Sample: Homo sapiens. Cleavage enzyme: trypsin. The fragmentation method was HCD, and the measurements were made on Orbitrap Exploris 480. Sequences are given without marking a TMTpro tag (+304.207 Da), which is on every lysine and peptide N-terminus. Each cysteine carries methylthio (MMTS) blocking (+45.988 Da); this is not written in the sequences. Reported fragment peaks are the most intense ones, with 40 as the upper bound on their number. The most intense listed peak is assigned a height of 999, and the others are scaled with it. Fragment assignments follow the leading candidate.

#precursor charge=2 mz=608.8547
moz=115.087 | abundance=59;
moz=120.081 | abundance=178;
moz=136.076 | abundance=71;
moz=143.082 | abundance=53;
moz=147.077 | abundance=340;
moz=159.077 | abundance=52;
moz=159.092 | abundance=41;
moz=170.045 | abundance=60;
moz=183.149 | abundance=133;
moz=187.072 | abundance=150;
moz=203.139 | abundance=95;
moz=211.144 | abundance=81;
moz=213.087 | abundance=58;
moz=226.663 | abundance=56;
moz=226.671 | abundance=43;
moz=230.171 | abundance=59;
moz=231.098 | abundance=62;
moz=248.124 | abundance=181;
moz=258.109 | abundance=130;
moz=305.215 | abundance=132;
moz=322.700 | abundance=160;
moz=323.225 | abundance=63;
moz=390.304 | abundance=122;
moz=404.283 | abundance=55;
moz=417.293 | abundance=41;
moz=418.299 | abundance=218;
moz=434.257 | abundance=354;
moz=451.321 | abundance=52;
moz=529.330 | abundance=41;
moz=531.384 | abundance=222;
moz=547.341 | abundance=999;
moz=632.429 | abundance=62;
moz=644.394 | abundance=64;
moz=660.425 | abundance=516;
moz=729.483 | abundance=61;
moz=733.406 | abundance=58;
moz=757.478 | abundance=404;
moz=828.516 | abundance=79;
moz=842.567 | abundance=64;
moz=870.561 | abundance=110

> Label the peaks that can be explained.
203.139 [y2]; 258.109 [AAD internal]; 305.215 [cleaved tag]; 434.257 [b1]; 529.330 [b2-H2O]; 547.341 [b2]; 644.394 [b3]; 729.483 [a4]; 757.478 [b4]; 828.516 [b5]

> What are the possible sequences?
{"ELPLAADAL": "99%"}